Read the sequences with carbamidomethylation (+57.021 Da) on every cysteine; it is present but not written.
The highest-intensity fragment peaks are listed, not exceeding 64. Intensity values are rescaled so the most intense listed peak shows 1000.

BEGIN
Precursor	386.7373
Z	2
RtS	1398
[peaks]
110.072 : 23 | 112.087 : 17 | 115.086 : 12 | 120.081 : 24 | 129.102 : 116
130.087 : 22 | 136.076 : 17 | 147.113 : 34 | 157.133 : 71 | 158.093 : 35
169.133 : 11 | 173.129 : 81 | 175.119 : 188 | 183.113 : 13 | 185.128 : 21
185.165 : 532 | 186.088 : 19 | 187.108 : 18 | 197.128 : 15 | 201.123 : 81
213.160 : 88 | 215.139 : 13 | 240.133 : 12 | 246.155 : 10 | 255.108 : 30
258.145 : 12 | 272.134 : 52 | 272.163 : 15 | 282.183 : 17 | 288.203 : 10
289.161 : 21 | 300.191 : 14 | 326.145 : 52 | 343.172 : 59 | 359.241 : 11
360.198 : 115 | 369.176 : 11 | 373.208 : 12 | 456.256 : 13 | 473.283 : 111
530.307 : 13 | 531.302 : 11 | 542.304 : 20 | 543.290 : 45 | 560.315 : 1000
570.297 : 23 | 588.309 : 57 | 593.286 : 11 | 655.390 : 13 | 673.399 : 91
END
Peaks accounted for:
  175.119 y1
  289.161 y2
  360.198 y3
  473.283 y4
  560.315 y5
  673.399 y6
  213.160 b2
  300.191 b3
  158.093 y1-NH3
  272.134 y2-NH3
  343.172 y3-NH3
  456.256 y4-NH3
  542.304 y5-H2O
  543.290 y5-NH3
  655.390 y6-H2O
  282.183 b3-H2O
  185.165 a2
  157.133 int(IA-CO)
  173.129 int(IS-CO)
  183.113 int(IS-H2O)
  185.128 int(IA)
  186.088 int(AN)
  201.123 int(IS)
  112.087 Imm-R-NH3
Candidate sequences:
1. VISIANR - near certain, 99%
Modifications: none
Molecular formula: C33H61N11O10
Theoretical neutral mass: 771.4603 Da
Mass error: -0.3 ppm
Matched intensity: 82%
Bonds covered: 6 of 6
Observed mass: 771.460 Da

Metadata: These are HCD spectra. Origin: chemical peptide synthesis.